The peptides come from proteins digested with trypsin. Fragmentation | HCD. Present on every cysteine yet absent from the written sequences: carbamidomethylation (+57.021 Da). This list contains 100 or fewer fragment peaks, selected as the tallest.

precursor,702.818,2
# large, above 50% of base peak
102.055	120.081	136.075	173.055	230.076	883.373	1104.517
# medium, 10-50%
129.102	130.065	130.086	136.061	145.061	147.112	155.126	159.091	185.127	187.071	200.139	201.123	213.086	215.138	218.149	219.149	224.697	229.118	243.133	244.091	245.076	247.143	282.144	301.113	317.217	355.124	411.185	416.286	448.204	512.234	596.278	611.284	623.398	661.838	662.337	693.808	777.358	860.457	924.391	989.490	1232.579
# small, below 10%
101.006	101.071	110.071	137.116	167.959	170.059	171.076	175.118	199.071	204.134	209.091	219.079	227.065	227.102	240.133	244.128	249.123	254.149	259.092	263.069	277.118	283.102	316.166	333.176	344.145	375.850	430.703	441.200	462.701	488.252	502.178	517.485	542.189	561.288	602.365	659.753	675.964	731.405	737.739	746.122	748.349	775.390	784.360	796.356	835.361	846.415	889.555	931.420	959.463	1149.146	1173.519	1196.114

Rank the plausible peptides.
[+43.0058]-EGADEEEWVVAK
Estimated confidence: 99%
Alternatives: none

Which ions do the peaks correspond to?
m/z 147.112: y(1)
m/z 218.149: y(2)
m/z 317.217: y(3)
m/z 416.286: y(4)
m/z 602.365: y(5)
m/z 731.405: y(6)
m/z 989.490: y(8)
m/z 1104.517: y(9)
m/z 1232.579: y(11)
m/z 173.055: b(1)
m/z 230.076: b(2)
m/z 301.113: b(3)
m/z 129.102: y(1)-H2O
m/z 130.086: y(1)-NH3
m/z 200.139: y(2)-H2O
m/z 201.123: y(2)-NH3
m/z 283.102: b(3)-H2O
m/z 145.061: a(1)
m/z 693.808: prec-H2O(2+)
m/z 244.091: internal GAD
m/z 102.055: Imm-E
m/z 159.091: Imm-W

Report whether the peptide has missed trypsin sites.
It has none.

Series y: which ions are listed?
y1, y2, y3, y4, y5, y6, y8, y9 and y11.